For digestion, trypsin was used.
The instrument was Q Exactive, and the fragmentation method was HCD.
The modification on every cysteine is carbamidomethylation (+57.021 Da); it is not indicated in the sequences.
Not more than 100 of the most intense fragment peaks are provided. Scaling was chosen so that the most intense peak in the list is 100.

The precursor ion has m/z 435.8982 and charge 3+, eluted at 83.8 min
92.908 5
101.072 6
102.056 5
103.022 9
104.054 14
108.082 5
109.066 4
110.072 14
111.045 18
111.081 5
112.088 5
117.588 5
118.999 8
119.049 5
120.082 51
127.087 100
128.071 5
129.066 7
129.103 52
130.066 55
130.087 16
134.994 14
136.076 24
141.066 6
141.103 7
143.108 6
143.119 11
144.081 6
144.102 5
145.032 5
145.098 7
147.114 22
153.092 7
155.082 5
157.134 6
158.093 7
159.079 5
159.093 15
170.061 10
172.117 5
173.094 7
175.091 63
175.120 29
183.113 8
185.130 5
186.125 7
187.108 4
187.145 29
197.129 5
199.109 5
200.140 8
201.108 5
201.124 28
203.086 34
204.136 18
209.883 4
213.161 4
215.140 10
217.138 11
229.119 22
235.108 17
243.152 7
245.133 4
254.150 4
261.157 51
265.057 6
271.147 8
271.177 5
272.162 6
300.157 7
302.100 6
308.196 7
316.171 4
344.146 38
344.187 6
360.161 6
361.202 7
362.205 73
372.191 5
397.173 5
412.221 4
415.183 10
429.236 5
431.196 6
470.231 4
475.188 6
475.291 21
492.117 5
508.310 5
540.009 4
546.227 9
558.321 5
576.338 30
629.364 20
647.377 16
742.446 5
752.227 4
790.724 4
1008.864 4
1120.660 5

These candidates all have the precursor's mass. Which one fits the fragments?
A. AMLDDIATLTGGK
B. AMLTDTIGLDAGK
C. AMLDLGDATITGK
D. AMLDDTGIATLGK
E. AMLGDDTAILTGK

The answer is A, AMLDDIATLTGGK.

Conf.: 99%
Peak assignments: 147.11 = y1 +K, 204.14 = y2 +G, 261.16 = y3 +G, 362.21 = y4 +T, 475.29 = y5 +L, 576.34 = y6 +T, 647.38 = y7 +A, 412.22 = y12+++, 203.09 = b2 +AM, 316.17 = b3 +L, 431.20 = b4 +D, 546.23 = b5 +D, 129.10 = y1-H2O, 130.09 = y1-NH3, 186.13 = y2-H2O, 187.11 = y2-NH3, 173.09 = y4-NH3++, 629.36 = y7-H2O, 742.45 = y8-H2O, 175.09 = a2, 254.15 = LTG-H2O internal, 272.16 = LTG internal, 300.16 = DIA internal, 344.15 = LDD internal, 360.16 = MLD internal, 415.18 = DDIA internal, 475.19 = MLDD internal, 104.05 = imm M